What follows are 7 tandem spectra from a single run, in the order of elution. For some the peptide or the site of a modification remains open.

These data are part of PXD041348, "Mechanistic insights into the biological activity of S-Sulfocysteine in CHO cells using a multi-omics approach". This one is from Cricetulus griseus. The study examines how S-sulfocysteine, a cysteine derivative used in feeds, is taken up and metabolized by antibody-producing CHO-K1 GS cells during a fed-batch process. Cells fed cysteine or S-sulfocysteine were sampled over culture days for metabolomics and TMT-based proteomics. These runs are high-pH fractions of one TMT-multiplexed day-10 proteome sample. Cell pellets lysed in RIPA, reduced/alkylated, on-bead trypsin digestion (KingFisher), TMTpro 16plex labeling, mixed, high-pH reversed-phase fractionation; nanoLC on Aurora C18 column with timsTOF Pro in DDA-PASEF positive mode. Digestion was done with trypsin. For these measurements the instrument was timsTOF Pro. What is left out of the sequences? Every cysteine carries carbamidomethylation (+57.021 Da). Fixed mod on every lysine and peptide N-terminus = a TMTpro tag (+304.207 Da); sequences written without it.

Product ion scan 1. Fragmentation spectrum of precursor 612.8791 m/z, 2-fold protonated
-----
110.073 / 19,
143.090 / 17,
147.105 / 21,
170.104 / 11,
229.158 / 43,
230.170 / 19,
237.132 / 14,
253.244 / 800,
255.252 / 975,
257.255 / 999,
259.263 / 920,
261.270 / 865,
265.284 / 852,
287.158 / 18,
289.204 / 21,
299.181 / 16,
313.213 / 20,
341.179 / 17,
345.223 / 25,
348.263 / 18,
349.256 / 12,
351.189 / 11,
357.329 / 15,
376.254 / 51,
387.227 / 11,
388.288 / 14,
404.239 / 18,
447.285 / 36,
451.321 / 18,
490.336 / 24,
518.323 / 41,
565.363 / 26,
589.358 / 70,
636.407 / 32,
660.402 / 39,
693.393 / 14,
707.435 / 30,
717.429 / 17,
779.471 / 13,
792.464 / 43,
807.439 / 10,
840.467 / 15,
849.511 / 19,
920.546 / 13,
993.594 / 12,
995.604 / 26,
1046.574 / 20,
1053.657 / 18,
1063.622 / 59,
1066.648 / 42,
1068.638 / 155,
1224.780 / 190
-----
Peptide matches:
1. AAAAAGGK (90%)
Mods: only the fixed ones; Molecular formula: C41[13C]14H95N11[15N]4O15; Observed mass: 1223.744 Da; Order not shown by the fragments: none
Fragment assignments:
348.263 → a1
376.254 → b1
447.285 → b2
451.321 → y1
490.336 → a3
518.323 → b3
565.363 → y3
589.358 → b4
636.407 → y4
660.402 → b5
707.435 → y5
717.429 → b6
849.511 → y7

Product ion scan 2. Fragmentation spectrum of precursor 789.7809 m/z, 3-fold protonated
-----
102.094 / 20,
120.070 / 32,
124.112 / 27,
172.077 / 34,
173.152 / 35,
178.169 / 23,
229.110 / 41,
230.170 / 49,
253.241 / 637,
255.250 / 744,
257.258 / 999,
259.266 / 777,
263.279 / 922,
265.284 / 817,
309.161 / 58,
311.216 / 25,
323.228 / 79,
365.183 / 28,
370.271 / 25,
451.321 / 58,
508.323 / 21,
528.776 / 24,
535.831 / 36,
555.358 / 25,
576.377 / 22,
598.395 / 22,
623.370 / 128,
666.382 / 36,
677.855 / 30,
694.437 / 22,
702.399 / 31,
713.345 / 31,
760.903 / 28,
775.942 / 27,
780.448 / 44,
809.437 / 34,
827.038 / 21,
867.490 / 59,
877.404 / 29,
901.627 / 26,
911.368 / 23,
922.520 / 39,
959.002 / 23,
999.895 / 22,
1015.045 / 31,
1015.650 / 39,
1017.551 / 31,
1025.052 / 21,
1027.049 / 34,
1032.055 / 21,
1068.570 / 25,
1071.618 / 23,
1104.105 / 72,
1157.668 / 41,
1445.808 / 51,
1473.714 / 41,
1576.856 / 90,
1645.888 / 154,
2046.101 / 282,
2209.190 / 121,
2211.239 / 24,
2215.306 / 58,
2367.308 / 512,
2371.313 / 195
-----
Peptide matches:
1. KYNPGYNAEVGDK (90%)
Mods: only the fixed ones; Molecular formula: C88[13C]21H170N20[15N]6O31; From protein: NADH dehydrogenase [ubiquinone] 1 alpha subcomplex subunit 10, mitochondrial (I79_005285, G3H4S4); Location: 303-315; Observed mass: 2366.321 Da; Order not shown by the fragments: K1-Y6, A8-E9, G11-D12
Fragment assignments:
451.321 → y1
623.370 → y3
666.382 → b6^2+
922.520 → y6
959.002 → b12^2+
1445.808 → b7
1645.888 → b9
2367.308 → prec

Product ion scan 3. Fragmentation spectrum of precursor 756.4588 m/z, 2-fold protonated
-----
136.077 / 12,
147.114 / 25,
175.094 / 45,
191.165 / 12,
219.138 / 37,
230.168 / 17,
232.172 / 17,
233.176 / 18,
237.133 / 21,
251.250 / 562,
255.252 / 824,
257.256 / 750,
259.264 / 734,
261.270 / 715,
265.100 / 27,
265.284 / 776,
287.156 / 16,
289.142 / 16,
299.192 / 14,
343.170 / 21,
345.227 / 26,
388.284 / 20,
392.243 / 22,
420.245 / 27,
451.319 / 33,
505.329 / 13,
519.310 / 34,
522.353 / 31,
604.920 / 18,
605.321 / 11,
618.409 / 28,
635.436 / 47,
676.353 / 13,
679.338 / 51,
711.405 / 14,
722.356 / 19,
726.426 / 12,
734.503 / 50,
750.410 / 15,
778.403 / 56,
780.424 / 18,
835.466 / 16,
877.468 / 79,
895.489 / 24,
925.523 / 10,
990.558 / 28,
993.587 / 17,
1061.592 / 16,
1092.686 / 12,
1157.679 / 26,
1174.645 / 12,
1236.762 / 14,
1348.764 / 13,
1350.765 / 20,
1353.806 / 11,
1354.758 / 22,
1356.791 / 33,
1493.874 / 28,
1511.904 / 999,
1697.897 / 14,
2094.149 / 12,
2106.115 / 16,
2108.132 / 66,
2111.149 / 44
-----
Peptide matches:
1. DVCVVLAK (90%)
Mods: only the fixed ones; Molecular formula: C55[13C]14H120N12[15N]4O18S; Observed mass: 1510.903 Da; Order not shown by the fragments: none
Fragment assignments:
392.243 → a1
420.245 → b1
451.319 → y1
505.329 → y2-NH3
519.310 → b2
522.353 → y2
618.409 → y3-NH3
635.436 → y3
679.338 → b3
734.503 → y4
750.410 → a4
778.403 → b4
877.468 → b5
990.558 → b6
1061.592 → b7
1092.686 → y7
1511.904 → prec

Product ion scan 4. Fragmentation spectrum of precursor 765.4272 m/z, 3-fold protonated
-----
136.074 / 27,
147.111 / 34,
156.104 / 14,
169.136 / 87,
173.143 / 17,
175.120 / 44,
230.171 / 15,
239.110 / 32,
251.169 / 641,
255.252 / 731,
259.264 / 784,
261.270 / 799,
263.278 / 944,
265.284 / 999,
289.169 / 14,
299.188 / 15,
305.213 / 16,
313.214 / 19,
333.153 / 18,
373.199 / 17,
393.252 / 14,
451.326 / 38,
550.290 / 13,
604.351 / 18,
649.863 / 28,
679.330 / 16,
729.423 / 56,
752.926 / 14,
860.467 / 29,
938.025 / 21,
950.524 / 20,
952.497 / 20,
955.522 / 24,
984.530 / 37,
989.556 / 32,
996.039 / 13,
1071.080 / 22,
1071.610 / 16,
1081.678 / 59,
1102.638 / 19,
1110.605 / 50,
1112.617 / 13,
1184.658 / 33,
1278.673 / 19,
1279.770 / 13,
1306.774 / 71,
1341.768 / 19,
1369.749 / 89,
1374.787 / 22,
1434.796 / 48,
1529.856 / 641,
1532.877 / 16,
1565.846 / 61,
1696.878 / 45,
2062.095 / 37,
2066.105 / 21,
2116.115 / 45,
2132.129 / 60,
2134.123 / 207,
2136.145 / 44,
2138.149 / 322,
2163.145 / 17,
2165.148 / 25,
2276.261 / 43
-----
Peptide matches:
1. DEEKPVQMMFK (90%)
Mods: only the fixed ones; Molecular formula: C84[13C]21H171N17[15N]6O28S2; From protein: Serpin B6 (LOC100760352, A0A8C2M7B0); Location: 215-225; Observed mass: 2293.260 Da; Order not shown by the fragments: E2-K4
Fragment assignments:
305.213 → cleaved tag
451.326 → y1
604.351 → b5^2+
729.423 → y3
860.467 → y4
938.025 → y10^2+
1184.658 → y7
1306.774 → b6
1434.796 → b7
1565.846 → b8
1696.878 → b9

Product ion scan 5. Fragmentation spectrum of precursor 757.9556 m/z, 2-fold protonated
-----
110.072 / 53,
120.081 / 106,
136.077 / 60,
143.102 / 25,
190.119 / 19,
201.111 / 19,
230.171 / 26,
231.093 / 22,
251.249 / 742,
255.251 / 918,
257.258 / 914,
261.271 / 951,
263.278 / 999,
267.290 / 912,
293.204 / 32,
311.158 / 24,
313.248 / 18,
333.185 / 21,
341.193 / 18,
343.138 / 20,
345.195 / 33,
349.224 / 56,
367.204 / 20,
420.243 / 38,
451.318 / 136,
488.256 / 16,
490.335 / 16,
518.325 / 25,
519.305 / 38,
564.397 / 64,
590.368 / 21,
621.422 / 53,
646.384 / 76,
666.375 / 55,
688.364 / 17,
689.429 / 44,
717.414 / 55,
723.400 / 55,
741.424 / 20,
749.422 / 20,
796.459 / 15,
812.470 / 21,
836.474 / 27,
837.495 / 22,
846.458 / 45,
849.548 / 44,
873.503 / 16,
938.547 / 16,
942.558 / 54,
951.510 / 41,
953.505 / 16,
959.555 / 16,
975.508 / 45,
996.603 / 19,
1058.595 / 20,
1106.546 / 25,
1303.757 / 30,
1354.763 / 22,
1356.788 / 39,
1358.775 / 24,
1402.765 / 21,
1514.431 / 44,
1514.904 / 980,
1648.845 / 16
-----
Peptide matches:
1. DVFGLDLK (90%)
Mods: only the fixed ones; Molecular formula: C58[13C]14H117N11[15N]4O19; Observed mass: 1513.897 Da; Order not shown by the fragments: none
Fragment assignments:
120.081 → imm(F)
420.243 → b1
451.318 → y1
519.305 → b2
564.397 → y2
666.375 → b3
723.400 → b4
836.474 → b5
849.548 → y5
951.510 → b6
996.603 → y6
1514.904 → prec

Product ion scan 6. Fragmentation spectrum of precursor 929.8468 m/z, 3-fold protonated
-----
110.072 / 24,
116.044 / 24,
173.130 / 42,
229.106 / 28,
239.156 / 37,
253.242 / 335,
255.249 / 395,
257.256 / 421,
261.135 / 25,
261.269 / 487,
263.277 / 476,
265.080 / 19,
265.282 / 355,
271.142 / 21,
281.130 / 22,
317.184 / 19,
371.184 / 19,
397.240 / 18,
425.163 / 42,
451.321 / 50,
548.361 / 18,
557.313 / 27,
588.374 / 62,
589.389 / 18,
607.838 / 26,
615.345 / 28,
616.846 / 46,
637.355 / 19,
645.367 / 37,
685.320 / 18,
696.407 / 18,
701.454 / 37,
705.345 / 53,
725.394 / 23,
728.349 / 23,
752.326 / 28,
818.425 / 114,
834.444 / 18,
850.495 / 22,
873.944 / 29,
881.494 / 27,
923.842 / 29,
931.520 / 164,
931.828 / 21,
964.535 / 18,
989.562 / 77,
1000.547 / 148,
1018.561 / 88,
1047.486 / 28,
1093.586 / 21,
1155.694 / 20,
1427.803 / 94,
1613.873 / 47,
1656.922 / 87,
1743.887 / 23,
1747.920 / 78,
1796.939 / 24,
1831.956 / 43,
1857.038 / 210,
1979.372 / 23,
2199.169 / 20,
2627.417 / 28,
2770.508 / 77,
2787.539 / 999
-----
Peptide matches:
1. GNNDILSITQPDIICQIHK (99%)
Mods: only the fixed ones; Molecular formula: C109[13C]14H205N29[15N]4O37S; From protein: Methionine synthase (Mtr, G3HWD4); Location: 52-70; Observed mass: 2786.519 Da; Order not shown by the fragments: G1-D4, T9-Q10, P11-I14, C15-Q16
Fragment assignments:
110.072 → imm(H)
451.321 → y1
588.374 → y2
701.454 → y3
705.345 → b4
818.425 → b5
923.842 → prec-H2O^3+
931.520 → b6
989.562 → y5
1000.547 → b7-H2O
1018.561 → b7
1427.803 → y9
1656.922 → y11
1857.038 → y13
2787.539 → prec

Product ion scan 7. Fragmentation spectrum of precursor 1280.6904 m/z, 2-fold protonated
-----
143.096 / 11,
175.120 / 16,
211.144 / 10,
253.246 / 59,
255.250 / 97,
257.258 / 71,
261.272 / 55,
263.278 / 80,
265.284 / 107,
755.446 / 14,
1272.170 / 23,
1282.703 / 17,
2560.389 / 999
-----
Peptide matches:
1. GLTWLTEDTLQAATPLQIER (60%)
Observed mass: 2559.366 Da
Fragment assignments:
175.120 → y1
755.446 → y6
1272.170 → prec-NH3^2+
2560.389 → prec